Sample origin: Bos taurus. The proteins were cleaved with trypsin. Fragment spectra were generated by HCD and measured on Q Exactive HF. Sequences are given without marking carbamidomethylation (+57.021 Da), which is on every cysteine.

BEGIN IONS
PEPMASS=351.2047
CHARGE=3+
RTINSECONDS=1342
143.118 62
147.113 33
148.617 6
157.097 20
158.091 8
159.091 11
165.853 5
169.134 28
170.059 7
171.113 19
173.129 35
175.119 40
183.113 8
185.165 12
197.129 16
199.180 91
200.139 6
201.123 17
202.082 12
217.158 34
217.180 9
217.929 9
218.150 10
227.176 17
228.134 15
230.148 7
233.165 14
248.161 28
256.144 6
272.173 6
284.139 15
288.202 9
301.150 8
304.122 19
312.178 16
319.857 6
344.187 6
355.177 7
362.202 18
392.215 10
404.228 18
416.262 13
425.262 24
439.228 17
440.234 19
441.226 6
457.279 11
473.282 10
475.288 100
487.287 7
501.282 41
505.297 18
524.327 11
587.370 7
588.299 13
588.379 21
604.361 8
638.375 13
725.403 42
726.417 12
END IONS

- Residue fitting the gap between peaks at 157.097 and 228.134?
  The interval measures 71.037 and matches alanine (A), residue mass 71.037.

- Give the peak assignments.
  m/z 157.097: b2
m/z 158.091: y1-NH3
m/z 175.119: y1
m/z 200.139: a3
m/z 228.134: b3
m/z 312.178: y2
m/z 404.228: y7-NH3^2
m/z 425.262: y3
m/z 524.327: y4
m/z 638.375: y5
m/z 725.403: y6

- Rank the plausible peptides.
  GVAVSNVIHR [99%]

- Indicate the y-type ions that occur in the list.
  y1, y2, y3, y4, y5 and y6.

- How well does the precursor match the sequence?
  Since the calculated m/z is 351.2051, the error works out to -1.1 ppm.